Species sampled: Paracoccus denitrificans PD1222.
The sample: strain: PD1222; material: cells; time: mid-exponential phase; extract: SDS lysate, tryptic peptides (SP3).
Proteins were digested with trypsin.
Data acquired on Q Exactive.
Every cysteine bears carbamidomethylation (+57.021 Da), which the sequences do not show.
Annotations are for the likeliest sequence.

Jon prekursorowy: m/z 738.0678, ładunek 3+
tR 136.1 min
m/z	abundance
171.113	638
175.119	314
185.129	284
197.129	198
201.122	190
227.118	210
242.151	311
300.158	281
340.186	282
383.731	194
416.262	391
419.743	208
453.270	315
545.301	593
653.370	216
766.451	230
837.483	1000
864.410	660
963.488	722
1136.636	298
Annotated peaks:
  185.129 internal IA
  300.158 internal LAD
  383.731 b7^2
  453.270 internal PELI
  653.370 b6
  766.451 b7
  837.483 b8
  864.410 y7
  963.488 y8
  1136.636 b11
Assignment: NAKPELIALADLVTEMEQVK
Certainty: fairly high, 90%
Modifications: none | Chemical formula: C97H166N24O32S | Precursor error: -0.2 ppm | Explained intensity: 56% | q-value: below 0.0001 | From protein: Corrinoid adenosyltransferase (Pden_2529, A1B522) | Protein positions: 169-188 | Protein's organism: Paracoccus denitrificans | Neutral mass: 2211.182 Da | Residues the ladder does not order: N1-L6, L9-D11, T14-K20